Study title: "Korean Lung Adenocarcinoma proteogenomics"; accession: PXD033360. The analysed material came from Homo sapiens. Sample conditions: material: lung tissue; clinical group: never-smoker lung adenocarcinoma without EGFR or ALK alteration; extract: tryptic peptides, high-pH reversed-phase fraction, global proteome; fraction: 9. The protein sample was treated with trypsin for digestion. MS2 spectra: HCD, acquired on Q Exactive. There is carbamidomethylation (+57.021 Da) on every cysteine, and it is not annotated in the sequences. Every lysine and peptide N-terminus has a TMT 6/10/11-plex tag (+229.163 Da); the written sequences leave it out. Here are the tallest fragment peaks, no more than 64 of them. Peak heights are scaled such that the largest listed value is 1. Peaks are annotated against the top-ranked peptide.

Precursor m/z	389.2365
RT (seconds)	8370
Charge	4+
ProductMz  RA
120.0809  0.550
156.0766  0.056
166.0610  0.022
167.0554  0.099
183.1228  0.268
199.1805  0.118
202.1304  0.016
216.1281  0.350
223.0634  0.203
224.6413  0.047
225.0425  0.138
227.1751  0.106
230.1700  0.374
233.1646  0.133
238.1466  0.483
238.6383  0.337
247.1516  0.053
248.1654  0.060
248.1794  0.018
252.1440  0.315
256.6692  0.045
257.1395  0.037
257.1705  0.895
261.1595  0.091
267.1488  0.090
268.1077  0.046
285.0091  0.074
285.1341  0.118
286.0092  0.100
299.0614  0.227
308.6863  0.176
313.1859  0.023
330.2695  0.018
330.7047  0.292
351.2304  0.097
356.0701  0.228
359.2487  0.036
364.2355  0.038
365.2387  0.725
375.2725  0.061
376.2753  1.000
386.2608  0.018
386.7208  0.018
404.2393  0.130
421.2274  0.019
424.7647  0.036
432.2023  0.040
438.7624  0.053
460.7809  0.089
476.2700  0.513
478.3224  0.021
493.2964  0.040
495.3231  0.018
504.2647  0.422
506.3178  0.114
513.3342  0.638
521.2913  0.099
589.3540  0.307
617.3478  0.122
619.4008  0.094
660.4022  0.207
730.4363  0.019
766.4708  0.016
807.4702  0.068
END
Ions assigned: 376.2753: y1, 513.3342: y2, 257.1705: y2++, 660.4022: y3, 330.7047: y3++, 807.4702: y4, 404.2393: y4++, 460.7809: y5++, 521.2913: b2, 359.2487: y1-NH3, 495.3231: y2-H2O, 504.2647: b2-NH3, 617.3478: b3-NH3, 730.4363: b4-NH3, 493.2964: a2, 199.1805: LL-CO internal, 227.1751: LL internal, 233.1646: LF-CO internal, 257.1395: FH-CO internal, 261.1595: LF internal, 285.1341: FH internal, 432.2023: FFH internal, 120.0809: imm. F, 230.1700: tag ion
Proposed peptide: QYLLFFHK, 99%
Mods: only the fixed ones
Chemical formula: C72[13C]8H118N14[15N]2O15
Error: -0.2 ppm
From protein: Calcium uniporter protein, mitochondrial (MCU, Q8NE86)
Taxon: Homo sapiens
Observed mass: 1552.917 Da
Order taken from the database: Q1-Y2